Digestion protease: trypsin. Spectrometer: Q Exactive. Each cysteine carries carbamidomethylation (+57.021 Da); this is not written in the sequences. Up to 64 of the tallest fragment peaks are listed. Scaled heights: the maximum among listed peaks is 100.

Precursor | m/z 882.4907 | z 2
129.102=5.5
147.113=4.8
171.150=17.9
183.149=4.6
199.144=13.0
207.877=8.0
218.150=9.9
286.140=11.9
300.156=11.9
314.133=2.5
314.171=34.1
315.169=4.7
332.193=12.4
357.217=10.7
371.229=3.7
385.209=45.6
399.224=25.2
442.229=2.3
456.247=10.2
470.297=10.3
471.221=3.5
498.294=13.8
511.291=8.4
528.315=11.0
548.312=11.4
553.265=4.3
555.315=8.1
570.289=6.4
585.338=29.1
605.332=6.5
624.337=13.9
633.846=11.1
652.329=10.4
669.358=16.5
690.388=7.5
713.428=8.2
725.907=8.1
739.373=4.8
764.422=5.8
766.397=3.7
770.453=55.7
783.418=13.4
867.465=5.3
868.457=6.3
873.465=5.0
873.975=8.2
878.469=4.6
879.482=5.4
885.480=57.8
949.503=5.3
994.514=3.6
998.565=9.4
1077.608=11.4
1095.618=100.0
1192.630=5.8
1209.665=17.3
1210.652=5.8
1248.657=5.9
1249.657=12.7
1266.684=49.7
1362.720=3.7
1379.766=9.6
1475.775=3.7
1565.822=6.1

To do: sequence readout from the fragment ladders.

With m/z 882.4907 and charge 2+, the precursor has a neutral mass of 1762.967 Da.

y ladder as read from the C-terminus, with water plus a proton (19.018) as the base:
y1 147.113: +128.095 = K
y2 218.150: +71.037 = A
y3 332.193: +114.043 = N
y5 528.315: +196.122 = a gap (could be P + V, in either order)
y6 585.338: +57.023 = G
y7 713.428: +128.090 = K
y8 770.453: +57.025 = G
y9 885.480: +115.027 = D
y10 998.565: +113.085 = L/I
y11 1095.618: +97.053 = P
y12 1209.665: +114.047 = N
y13 1266.684: +57.019 = G
y14 1379.766: +113.082 = L/I
y16 1565.822: +186.056 = a gap (could be A + D, or E + G, in either order)
From the final y ion to the full peptide (MH+): 198.15 = maybe V + V

The b-ion series, read from the N-terminus, with a start of 1.007 (one proton):
b2 199.144: +198.137 = maybe V + V
b3 314.171: +115.027 = D
b4 385.209: +71.038 = A
b5 498.294: +113.085 = L/I
b6 555.315: +57.021 = G
b7 669.358: +114.043 = N
b(n) 994.514: +325.156 = a gap of unknown composition

That gives (198.137 Da)DALGNPLDGKG(196.122 Da)NAK; these steps do not settle the rest. L stands for leucine or isoleucine, which have the same mass.

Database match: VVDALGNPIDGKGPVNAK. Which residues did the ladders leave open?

VV accounts for the 198.137 gap (calc. 198.137).
PV accounts for the 196.122 gap (calc. 196.121).
Its calculated mass is 1762.958 Da, and the precursor gives 1762.967.

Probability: 0.99
Interpreted peaks: 129.102 y(1)-18, 147.113 y(1), 171.150 a(2), 199.144 b(2), 218.150 y(2), 286.140 internal VDA, 300.156 internal DAL, 314.171 b(3), 315.169 y(3)-17, 332.193 y(3), 385.209 b(4), 399.224 internal VDAL, 470.297 a(5), 498.294 b(5), 511.291 y(5)-17, 528.315 y(5), 548.312 y(11)^2+, 555.315 b(6), 585.338 y(6), 605.332 y(12)^2+, 633.846 y(13)^2+, 652.329 b(7)-17, 669.358 b(7), 690.388 y(14)^2+, 713.428 y(7), 725.907 y(15)^2+, 770.453 y(8), 783.418 y(16)^2+, 867.465 y(9)-18, 868.457 y(9)-17, 873.975 prec-17^2+, 885.480 y(9), 994.514 b(10), 998.565 y(10), 1077.608 y(11)-18, 1095.618 y(11), 1192.630 y(12)-17, 1209.665 y(12), 1249.657 y(13)-17, 1266.684 y(13), 1379.766 y(14), 1565.822 y(16)